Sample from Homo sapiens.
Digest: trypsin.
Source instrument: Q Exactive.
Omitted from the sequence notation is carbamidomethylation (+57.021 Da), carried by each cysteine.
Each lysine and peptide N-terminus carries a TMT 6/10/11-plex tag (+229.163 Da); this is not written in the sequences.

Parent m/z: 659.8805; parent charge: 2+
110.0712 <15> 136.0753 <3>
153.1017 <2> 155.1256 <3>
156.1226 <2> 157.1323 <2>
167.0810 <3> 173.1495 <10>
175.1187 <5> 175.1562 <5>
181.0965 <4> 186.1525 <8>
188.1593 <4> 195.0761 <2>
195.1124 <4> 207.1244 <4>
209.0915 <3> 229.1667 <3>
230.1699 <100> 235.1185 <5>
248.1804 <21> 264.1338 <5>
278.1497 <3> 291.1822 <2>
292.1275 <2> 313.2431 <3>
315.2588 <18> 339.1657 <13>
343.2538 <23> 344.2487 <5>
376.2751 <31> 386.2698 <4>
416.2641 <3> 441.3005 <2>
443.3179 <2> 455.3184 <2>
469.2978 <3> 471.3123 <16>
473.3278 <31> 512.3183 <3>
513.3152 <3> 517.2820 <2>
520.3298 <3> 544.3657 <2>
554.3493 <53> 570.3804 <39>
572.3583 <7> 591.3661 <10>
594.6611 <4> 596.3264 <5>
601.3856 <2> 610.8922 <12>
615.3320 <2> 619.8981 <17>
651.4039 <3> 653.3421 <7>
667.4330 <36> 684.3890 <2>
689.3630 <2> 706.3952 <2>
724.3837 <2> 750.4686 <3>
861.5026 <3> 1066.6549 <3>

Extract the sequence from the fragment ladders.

The neutral mass calculated from the precursor m/z 659.8805 and charge 2+ is 1317.746 Da.

y fragments, read from the C-terminus, starting with one water and one proton (19.018):
y1 376.2751: +357.2573 = K(+229.16)
y2 473.3278: +97.0527 = P
y3 570.3804: +97.0526 = P
y4 667.4330: +97.0526 = P
Subtract the last y ion from the whole peptide (MH+): 651.32 = an unread stretch

b-ion series, N-terminus onward, starting at 1.007 (a proton):
b1 343.2538: +342.2465 = L/I with the terminal +229.16
b2 471.3123: +128.0585 = Q

Between the cleavages of b 471.3123 and y 667.4330, by the precursor mass: 181.02 = T(+79.97)

The match is IQT[+79.9663]PPPK (calculated mass 1317.746 Da). Caveat: nothing in these steps tells L from I.

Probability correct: 0.99
Fragment annotation: 195.1124: internal PP, 230.1699: cleaved tag, 315.2588: a1, 343.2538: b1, 376.2751: y1, 443.3179: a2, 455.3184: y2-H2O, 471.3123: b2, 473.3278: y2, 554.3493: b3-H3PO4, 570.3804: y3, 610.8922: precursor-H3PO4++, 651.4039: b4-H3PO4, 667.4330: y4, 750.4686: y5-H3PO4